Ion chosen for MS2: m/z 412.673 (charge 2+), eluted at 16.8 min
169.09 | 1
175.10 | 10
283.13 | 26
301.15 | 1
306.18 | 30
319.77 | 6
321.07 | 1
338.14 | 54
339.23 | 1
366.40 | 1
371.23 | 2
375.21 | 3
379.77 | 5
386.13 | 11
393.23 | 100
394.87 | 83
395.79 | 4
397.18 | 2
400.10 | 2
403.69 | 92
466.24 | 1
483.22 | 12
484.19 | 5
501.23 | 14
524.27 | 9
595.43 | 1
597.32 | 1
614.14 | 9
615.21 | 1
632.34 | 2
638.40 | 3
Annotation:
393.23,y3
403.69,parent-H2O^2
306.18,y2
283.13,b3-H2O
501.23,b5-H2O
175.10,y1
524.27,y4
319.77,y5^2
375.21,y3-H2O
638.40,y5
Peptide: EGNMSMR (secure)
Calculated monoisotopic mass: 823.3317 Da; Explained intensity: 59%; Bonds covered: 5 of 6

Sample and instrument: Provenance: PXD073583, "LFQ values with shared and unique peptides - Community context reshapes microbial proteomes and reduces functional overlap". The sample: medium: YCFA medium. For digestion, trypsin was used. The method of fragmentation was CID. Low-resolution MS/MS; allow 0.5 m/z on fragment masses.